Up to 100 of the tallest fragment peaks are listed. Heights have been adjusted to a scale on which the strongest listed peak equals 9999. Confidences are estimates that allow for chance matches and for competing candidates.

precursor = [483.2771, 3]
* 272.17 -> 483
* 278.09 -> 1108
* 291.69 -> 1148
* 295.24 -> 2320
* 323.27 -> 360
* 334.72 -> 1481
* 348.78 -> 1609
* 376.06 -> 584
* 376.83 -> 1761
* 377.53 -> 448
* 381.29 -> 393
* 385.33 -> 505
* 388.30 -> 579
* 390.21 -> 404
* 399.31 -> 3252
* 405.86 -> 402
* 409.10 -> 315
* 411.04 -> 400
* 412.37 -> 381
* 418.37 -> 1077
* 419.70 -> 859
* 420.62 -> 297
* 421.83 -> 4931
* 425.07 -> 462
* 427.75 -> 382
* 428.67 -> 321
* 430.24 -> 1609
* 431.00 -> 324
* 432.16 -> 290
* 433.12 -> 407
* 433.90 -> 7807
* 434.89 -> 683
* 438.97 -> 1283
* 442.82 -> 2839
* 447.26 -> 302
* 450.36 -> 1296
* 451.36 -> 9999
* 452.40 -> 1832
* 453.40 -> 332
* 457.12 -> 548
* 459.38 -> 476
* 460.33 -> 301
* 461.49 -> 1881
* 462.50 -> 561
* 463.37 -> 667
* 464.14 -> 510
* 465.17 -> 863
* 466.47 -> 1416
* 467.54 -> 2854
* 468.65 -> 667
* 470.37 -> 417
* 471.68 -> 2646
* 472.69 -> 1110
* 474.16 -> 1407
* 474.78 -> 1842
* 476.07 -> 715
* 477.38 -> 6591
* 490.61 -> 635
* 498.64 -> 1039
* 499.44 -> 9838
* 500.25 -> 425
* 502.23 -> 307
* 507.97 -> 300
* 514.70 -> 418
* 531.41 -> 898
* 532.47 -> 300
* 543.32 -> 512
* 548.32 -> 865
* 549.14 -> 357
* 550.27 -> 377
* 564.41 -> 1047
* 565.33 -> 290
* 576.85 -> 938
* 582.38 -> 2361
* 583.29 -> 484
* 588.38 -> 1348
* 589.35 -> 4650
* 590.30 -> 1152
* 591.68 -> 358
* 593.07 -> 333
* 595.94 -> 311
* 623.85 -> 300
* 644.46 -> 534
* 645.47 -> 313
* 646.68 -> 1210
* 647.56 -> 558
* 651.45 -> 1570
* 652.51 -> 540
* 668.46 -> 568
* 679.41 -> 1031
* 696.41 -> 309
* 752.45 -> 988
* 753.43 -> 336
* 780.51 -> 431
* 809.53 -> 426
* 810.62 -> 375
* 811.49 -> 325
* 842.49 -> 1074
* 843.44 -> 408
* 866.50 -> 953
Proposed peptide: [TMTpro]-GVQYNMK[TMTpro] - confident
Mods: a TMTpro tag on the N-terminus and a TMTpro tag on K7
Molecular formula: C52[13C]14H108N12[15N]4O17S
Monoisotopic mass: 1446.8150 Da
Bonds covered: 5 of 6
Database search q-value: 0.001
Protein match: Rab-like protein 6 (RABL6, Q3YEC7)
Protein positions: 39-45
Measured neutral mass: 1446.809 Da
Order not shown by the fragments: G1-V2
Ion assignments: y1 = 451.36 | y2 = 582.38 | y3 = 696.41 | y3++ = 348.78 | y4++ = 430.24 | b2 = 461.49 | b3 = 589.35 | b4 = 752.45 | b4++ = 376.83 | b5 = 866.50 | b5++ = 433.90 | b6++ = 499.44 | y2-H2O = 564.41 | y3-NH3 = 679.41 | prec-H2O+++ = 477.38 | y1 iso1 = 452.40 | b2 iso1 = 462.50 | y2 iso1 = 583.29 | b3 iso1 = 590.30 | b4 iso1 = 753.43

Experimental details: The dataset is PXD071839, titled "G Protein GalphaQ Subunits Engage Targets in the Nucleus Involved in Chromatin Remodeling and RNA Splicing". The sample derives from Homo sapiens. The protein sample was treated with trypsin for digestion. MS/MS on Orbitrap Fusion, fragmentation by CID. Fragment m/z values are accurate only to about 0.5.